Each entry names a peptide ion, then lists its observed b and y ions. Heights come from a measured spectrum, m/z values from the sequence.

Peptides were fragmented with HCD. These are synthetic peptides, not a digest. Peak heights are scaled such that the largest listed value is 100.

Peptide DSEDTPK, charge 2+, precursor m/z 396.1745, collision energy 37
mz=147.113 I=22 label=y1
mz=203.066 I=6 label=b2
mz=244.166 I=100 label=y2
mz=332.109 I=2 label=b3
mz=345.213 I=17 label=y3
mz=460.240 I=15 label=y4
mz=589.283 I=13 label=y5
mz=676.315 I=4 label=y6

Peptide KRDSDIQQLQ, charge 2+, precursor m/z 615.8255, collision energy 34
mz=147.076 I=100 label=y1
mz=260.160 I=42 label=y2
mz=285.203 I=4 label=b2
mz=301.648 I=5 label=b5 2+
mz=358.190 I=6 label=b6 2+
mz=388.219 I=4 label=y3
mz=400.230 I=5 label=b3
mz=422.220 I=23 label=b7 2+
mz=486.249 I=45 label=b8 2+
mz=487.262 I=3 label=b4
mz=542.791 I=18 label=b9 2+
mz=602.289 I=41 label=b5
mz=715.373 I=26 label=b6
mz=843.432 I=50 label=b7
mz=971.490 I=45 label=b8
mz=1084.575 I=20 label=b9

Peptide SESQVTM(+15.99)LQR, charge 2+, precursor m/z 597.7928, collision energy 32
mz=175.119 I=31 label=y1
mz=217.082 I=68 label=b2
mz=303.178 I=15 label=y2
mz=304.114 I=11 label=b3
mz=332.676 I=3 label=y5 2+
mz=382.210 I=2 label=y6 2+
mz=416.262 I=17 label=y3
mz=432.173 I=9 label=b4
mz=446.239 I=2 label=y7 2+
mz=489.755 I=4 label=y8 2+
mz=531.241 I=6 label=b5
mz=563.297 I=17 label=y4
mz=664.345 I=100 label=y5
mz=763.413 I=66 label=y6
mz=891.472 I=17 label=y7
mz=978.504 I=37 label=y8

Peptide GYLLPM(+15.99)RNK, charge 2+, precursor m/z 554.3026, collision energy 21
mz=221.092 I=15 label=b2
mz=331.176 I=4 label=y5 2+
mz=334.176 I=91 label=b3
mz=387.718 I=12 label=y6 2+
mz=444.260 I=18 label=y7 2+
mz=447.260 I=21 label=b4
mz=661.345 I=100 label=y5
mz=774.429 I=19 label=y6
mz=887.513 I=5 label=y7

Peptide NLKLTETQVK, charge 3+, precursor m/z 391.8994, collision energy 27
mz=147.113 I=42 label=y1
mz=228.134 I=12 label=b2
mz=238.147 I=14 label=y4 2+
mz=246.181 I=32 label=y2
mz=356.229 I=19 label=b3
mz=374.240 I=18 label=y3
mz=400.729 I=10 label=b7 2+
mz=469.313 I=8 label=b4
mz=473.782 I=38 label=y8 2+
mz=475.287 I=100 label=y4
mz=530.324 I=13 label=y9 2+
mz=570.361 I=4 label=b5
mz=604.330 I=47 label=y5
mz=705.378 I=40 label=y6
mz=800.451 I=8 label=b7
mz=818.462 I=35 label=y7

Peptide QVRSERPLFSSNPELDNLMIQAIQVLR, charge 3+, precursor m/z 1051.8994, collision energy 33
mz=175.119 I=43 label=y1
mz=378.709 I=16 label=b6 2+
mz=384.235 I=7 label=b3
mz=387.271 I=7 label=y3
mz=515.330 I=7 label=y4
mz=600.310 I=12 label=b5
mz=628.414 I=7 label=y5
mz=699.451 I=9 label=y6
mz=701.365 I=31 label=b12 2+
mz=814.413 I=24 label=b14 2+
mz=827.510 I=29 label=y7
mz=928.469 I=100 label=b16 2+
mz=940.594 I=24 label=y8
mz=1071.634 I=33 label=y9
mz=1107.552 I=9 label=b19 2+
mz=1277.694 I=12 label=y22 2+
mz=1298.761 I=51 label=y11
mz=1526.872 I=15 label=y13
mz=1752.968 I=9 label=y15